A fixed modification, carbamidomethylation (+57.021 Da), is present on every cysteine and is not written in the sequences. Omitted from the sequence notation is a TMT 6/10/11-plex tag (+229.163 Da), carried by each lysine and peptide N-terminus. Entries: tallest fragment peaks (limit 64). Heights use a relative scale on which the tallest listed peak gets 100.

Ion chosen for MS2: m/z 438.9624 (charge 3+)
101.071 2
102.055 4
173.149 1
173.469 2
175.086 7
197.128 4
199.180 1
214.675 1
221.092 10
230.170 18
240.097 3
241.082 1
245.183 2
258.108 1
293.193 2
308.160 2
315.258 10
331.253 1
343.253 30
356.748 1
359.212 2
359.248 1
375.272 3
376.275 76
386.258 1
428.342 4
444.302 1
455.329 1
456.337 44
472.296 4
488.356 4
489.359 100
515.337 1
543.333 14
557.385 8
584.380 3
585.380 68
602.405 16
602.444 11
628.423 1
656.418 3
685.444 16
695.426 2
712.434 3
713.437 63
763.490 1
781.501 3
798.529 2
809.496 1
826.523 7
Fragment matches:
489.359,y2
376.275,y1
585.380,b3
713.437,b4
456.337,b2
343.253,b1
230.170,cleaved tag
685.444,a4
602.444,y3
315.258,a1
557.385,a3
826.523,b5
102.055,Imm-E
428.342,a2
240.097,internal EQ-H2O
245.183,y2^2+
798.529,a5
101.071,Imm-Q
695.426,b4-H2O
809.496,b5-NH3
359.248,y1-NH3
258.108,internal EQ
Suggested sequence: IIEQILK
Chance of being right: 99%
Modifications: only the fixed ones | Precursor error: -2.6 ppm | Matched intensity: 82% | Organism: Chaetomium thermophilum | Residues whose order the peaks leave open: none

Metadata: The sample was sourced from Thermochaetoides thermophila. Conditions of this sample: strain: CGMCC 3.17990; material: mycelium; medium: CCM medium; time: 3 days growth; temperature: 30, 50 and 55 °C mixed in one TMT set; fraction: 16. Protease used: trypsin. Which instrument and fragmentation? Q Exactive Plus and HCD.